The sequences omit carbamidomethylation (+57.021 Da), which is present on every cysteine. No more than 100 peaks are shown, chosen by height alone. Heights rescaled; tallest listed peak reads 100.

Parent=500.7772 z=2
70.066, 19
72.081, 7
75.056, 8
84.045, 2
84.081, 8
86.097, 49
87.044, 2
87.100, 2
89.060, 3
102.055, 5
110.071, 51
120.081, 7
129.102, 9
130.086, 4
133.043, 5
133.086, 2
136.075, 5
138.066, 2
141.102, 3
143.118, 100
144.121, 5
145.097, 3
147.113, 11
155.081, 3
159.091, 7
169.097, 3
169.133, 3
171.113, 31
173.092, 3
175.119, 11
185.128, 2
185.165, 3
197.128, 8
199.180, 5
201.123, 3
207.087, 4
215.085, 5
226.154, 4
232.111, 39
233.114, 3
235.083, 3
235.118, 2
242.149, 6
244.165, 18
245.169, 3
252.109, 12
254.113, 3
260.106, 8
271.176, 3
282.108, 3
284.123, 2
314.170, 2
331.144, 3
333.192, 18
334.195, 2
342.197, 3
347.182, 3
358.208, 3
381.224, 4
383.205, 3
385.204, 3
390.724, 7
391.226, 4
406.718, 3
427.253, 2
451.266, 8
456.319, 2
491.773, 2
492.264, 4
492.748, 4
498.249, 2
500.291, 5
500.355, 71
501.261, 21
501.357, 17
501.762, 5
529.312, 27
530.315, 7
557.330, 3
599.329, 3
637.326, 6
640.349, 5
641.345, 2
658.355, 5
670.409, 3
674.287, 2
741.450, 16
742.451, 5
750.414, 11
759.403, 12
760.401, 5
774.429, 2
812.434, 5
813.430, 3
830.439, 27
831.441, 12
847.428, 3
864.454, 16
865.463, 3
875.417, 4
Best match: GIATEPVWK (very strong)
Modified residues: none; Calculated mass: 999.5389 Da; Error: +0.9 ppm; Matched intensity: 47%; Bonds covered: 6 of 8; From protein: Protein sly1 homolog (NEZAVI_LOCUS15870, A0A9P0HSJ0); Residues: 25-33; Organism: Nezara viridula; Stretches of unproven order: G1-I2, P6-V7
Fragment annotation: 143.12 a2; 86.10 imm(L/I); 171.11 b2; 830.44 y7; 529.31 y4; 70.07 imm(P); 333.19 y2; 831.44 y7 iso1; 759.40 y6; 147.11 y1; 129.10 y1-H2O; 197.13 int PV; 84.08 imm(K-NH3); 530.32 y4 iso1; 72.08 imm(V); 159.09 imm(W); 242.15 b3; 812.43 y7-H2O; 658.36 y5; 760.40 y6 iso1; 640.35 y5-H2O; 102.06 imm(E); 144.12 a2 iso1; 130.09 y1-NH3; 492.26 p-NH3++; 169.13 int PV-CO; 406.72 y7-H2O++; 173.09 int AT; 155.08 int AT-H2O; 145.10 int AT-CO; 383.21 int PVW; 84.05 imm(E-H2O); 491.77 p-H2O++; 87.10 imm(L/I) iso1; 185.13 int IA; 334.20 y2 iso1
Probable second peptide in the scan: HNLADYLR (2+, m/z 501.26): 175.12 y1; 252.11 b2; 451.27 y3; 637.33 y5; 750.41 y6; 864.45 y7

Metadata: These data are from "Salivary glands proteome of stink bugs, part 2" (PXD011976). Taxon: Nezara viridula. Salivary gland proteomes of two phytophagous stink bugs, the invasive brown marmorated stink bug and the native southern green stink bug, were characterised by LC-MS/MS to compare salivary protein functions relevant to plant-insect interactions. This part of the dataset holds the southern green stink bug sample. Recorded for this sample: material: salivary glands; sex and stage: mature female; extract: soluble protein extract, trypsin digest. The proteins had been digested by trypsin. The instrument in this experiment was Q Exactive Plus.